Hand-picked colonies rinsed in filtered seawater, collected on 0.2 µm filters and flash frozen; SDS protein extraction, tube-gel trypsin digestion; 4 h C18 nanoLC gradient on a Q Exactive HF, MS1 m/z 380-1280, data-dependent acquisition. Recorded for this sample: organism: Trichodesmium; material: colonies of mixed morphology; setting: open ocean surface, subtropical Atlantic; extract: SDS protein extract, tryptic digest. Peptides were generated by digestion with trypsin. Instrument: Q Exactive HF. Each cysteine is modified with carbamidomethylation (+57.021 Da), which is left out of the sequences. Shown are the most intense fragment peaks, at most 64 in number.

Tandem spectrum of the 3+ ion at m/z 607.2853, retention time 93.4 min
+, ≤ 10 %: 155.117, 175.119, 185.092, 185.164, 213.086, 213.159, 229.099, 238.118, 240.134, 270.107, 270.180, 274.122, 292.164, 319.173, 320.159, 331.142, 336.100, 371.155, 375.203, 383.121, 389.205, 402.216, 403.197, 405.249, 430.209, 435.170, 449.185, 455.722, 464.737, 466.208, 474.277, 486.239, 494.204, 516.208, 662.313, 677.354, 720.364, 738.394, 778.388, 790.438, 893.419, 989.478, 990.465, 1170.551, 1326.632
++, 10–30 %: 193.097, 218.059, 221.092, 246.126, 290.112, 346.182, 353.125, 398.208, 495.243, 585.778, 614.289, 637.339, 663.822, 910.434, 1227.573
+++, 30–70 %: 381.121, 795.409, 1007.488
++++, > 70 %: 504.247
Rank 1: none found
Neutral mass: 1818.834 Da